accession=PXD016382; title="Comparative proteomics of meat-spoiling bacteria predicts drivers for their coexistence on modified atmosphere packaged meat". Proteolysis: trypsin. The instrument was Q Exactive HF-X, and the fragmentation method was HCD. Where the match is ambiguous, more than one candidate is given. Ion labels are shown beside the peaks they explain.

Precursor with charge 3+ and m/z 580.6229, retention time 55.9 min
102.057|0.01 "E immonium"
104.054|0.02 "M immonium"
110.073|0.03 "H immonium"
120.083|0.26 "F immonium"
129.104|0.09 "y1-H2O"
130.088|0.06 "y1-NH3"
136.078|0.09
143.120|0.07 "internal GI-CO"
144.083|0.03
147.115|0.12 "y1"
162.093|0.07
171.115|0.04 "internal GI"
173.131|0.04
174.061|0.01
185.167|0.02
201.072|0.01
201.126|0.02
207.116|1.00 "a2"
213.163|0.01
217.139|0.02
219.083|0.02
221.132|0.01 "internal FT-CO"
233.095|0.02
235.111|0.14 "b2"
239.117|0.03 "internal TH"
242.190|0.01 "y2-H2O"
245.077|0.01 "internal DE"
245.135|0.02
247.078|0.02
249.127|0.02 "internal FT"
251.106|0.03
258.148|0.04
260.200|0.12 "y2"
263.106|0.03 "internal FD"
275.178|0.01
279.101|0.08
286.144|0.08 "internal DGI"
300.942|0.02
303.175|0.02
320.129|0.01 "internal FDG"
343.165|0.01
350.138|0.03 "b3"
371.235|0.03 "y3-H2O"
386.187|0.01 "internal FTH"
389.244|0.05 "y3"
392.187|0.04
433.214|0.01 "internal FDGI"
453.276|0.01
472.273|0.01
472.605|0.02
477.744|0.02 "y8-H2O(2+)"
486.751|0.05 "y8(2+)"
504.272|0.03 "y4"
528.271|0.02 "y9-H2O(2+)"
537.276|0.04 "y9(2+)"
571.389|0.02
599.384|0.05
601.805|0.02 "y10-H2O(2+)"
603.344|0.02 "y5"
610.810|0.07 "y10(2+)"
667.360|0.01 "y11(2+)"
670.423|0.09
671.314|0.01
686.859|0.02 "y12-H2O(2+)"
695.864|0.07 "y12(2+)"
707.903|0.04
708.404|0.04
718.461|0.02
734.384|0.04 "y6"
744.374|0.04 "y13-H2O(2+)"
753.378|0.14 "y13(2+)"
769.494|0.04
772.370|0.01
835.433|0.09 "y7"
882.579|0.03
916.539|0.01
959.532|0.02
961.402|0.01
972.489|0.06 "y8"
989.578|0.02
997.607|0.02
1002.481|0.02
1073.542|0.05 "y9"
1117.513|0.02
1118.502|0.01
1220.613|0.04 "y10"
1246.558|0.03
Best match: SFDGIFTHTMVDELK
Conf.: 0.99
Also possible: -
Modifications: none; Formula: C78H118N18O25S; Theoretical neutral mass: 1738.8236 Da; Matched intensity: 73%; Bond coverage: 13 of 14; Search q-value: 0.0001; Species: Carnobacterium maltaromaticum; Precursor neutral mass: 1738.847 Da